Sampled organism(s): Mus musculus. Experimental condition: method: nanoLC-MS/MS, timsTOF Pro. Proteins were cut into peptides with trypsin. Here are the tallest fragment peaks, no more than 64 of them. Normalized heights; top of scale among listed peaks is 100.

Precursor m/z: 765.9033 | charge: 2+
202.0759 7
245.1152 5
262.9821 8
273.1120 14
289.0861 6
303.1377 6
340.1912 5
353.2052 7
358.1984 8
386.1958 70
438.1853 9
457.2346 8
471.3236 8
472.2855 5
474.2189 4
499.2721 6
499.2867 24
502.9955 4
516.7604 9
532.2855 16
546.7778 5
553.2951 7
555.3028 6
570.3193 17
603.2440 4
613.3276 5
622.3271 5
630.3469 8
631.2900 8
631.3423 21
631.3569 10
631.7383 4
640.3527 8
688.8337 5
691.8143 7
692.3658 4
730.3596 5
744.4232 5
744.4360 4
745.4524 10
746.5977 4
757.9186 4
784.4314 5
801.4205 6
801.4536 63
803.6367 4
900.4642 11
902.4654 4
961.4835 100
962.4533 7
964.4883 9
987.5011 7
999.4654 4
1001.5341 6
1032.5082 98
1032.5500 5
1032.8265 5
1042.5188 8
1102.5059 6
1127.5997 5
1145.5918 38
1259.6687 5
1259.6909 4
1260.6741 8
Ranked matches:
1. [Carbamidomethyl]-SGALLAC[Carbamidomethyl]GIVNSGVR, moderate
Explained peaks: y9 (961.4835), y10 (1032.5082), b4 (386.1958), y8 (801.4536), y11 (1145.5918), b5 (499.2867), b6 (570.3193), y5 (532.2855), b9 (900.4642), y6 (631.3569), y10²⁺ (516.7604), y8-NH3 (784.4314), b7 (730.3596), y6-H2O (613.3276), y11-H2O (1127.5997), y7 (744.4360)